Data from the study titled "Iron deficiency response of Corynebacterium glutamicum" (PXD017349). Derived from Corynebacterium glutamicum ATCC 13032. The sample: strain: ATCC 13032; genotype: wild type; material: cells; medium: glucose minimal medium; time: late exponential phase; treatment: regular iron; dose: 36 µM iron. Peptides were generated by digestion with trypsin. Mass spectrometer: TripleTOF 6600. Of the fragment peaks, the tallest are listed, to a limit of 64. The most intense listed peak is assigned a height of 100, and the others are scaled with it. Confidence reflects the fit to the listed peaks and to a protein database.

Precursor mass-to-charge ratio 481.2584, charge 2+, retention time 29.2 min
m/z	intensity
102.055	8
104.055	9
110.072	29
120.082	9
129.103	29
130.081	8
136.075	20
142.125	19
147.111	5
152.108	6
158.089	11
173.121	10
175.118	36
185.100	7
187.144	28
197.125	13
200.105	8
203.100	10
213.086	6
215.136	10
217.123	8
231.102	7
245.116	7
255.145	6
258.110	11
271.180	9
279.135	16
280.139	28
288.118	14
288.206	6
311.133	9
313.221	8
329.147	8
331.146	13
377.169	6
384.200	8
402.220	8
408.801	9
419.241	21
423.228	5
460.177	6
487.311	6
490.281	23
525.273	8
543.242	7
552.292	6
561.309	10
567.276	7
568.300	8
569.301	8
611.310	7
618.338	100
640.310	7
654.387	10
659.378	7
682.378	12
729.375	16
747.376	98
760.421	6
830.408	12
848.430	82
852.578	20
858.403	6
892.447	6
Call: ITEGAAMIR - secure
Share of listed intensity explained: 56% | Cleavages seen: 8 of 8 | From protein: Pyridoxal 5'-phosphate synthase subunit PdxS (pdxS, P82134) | Taxon: Corynebacterium glutamicum | Neutral mass: 960.502 Da
Peaks accounted for: 102.055 [E immonium] | 104.055 [M immonium] | 175.118 [y1] | 187.144 [a2] | 197.125 [b2-18] | 215.136 [b2] | 258.110 [EGA internal] | 271.180 [y2-17] | 288.118 [TEG internal] | 288.206 [y2] | 329.147 [EGAA internal] | 331.146 [GAAM internal] | 402.220 [y3-17] | 419.241 [y3] | 490.281 [y4] | 525.273 [b6-18] | 561.309 [y5] | 618.338 [y6] | 729.375 [y7-18] | 747.376 [y7] | 830.408 [y8-18] | 848.430 [y8]